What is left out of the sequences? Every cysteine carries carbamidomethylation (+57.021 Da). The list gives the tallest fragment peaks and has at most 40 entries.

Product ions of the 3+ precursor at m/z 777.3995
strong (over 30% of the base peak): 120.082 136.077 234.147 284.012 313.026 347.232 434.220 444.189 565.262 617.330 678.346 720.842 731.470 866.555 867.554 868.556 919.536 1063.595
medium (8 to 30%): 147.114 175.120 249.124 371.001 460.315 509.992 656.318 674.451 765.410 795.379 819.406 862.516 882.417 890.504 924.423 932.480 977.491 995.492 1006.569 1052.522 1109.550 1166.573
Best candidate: [-17.0265]-QGFQLTHSLGGGTGSGMGTLLISK
Posterior probability: 0.45
Close rivals: [-17.0265]-QGFQLTHSLGGGTGSGMGTLLLSK (confidence 0.45)
The sequence fits with Ile and with Leu.
Observed mass: 2329.177 Da
Identified fragments, assuming the first: y7 (731.470) | y9 (919.536) | y2 (234.147) | y11 (1063.595) | imm. F (120.082) | b4 (444.189) | y3 (347.232) | b9 (995.492) | b8 (882.417) | b12 (1166.573) | y4 (460.315) | y10 (1006.569) | b9-H2O (977.491) | b7 (795.379) | b10 (1052.522) | y8 (862.516) | b11 (1109.550) | y6 (674.451) | y1 (147.114)

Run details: Organism(s): Homo sapiens. The fragments were produced by HCD.